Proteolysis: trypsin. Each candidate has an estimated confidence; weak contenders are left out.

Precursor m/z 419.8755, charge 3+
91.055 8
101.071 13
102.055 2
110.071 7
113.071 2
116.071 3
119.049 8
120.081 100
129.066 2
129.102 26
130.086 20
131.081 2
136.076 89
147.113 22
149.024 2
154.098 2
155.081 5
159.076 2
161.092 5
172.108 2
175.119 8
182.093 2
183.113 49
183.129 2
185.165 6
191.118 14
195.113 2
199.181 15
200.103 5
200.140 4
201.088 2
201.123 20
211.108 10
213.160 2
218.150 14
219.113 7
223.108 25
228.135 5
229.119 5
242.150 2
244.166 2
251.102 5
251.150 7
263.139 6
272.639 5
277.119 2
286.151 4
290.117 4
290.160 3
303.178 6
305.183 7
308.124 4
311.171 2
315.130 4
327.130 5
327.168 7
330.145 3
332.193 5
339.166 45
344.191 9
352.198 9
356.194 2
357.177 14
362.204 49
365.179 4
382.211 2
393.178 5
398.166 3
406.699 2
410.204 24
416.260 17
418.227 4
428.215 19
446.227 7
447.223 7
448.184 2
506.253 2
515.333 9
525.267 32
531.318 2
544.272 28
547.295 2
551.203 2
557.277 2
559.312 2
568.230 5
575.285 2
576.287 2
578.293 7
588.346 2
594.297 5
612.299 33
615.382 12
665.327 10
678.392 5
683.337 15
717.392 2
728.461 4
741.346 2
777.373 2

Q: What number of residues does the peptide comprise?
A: It contains 12 residues.

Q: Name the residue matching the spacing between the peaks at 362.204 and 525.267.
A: Gap of 163.063 observed, consistent with residue mass 163.063 for tyrosine (Y).

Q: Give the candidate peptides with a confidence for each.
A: EVQAFASYGSAK
Reliability: almost certain
Competing matches: none

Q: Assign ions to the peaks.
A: [(120.081, "Imm-F"), (136.076, "Imm-Y"), (362.204, "y4"), (339.166, "b3-H2O"), (612.299, "y6"), (525.267, "y5"), (129.102, "y1-H2O"), (223.108, "internal SY-CO"), (410.204, "b4-H2O"), (147.113, "y1"), (201.123, "a2"), (130.086, "y1-NH3"), (428.215, "b4"), (683.337, "y7"), (218.150, "y2"), (191.118, "internal AF-CO"), (357.177, "b3"), (101.071, "Imm-Q"), (211.108, "b2-H2O"), (665.327, "y7-H2O"), (344.191, "y4-H2O"), (305.183, "y3"), (219.113, "internal AF"), (263.139, "y5(2+)"), (229.119, "b2"), (200.103, "internal QA"), (228.135, "internal VQ"), (251.102, "internal SY"), (308.124, "internal SYG"), (200.140, "y2-H2O"), (290.117, "internal SYG-H2O"), (506.253, "y10-H2O(2+)"), (131.081, "internal AS-CO"), (172.108, "internal QA-CO"), (406.699, "y8-H2O(2+)"), (557.277, "b5-H2O"), (102.055, "a1"), (575.285, "b5"), (159.076, "internal AS")]
Looks chimeric with: HLTPEYVIQR, charge 3, m/z 419.23; its peaks: y1 175.119, b2 251.150, y2 303.178, b3 352.198, y3 416.260, y4 515.333, b5 578.293, y5 678.392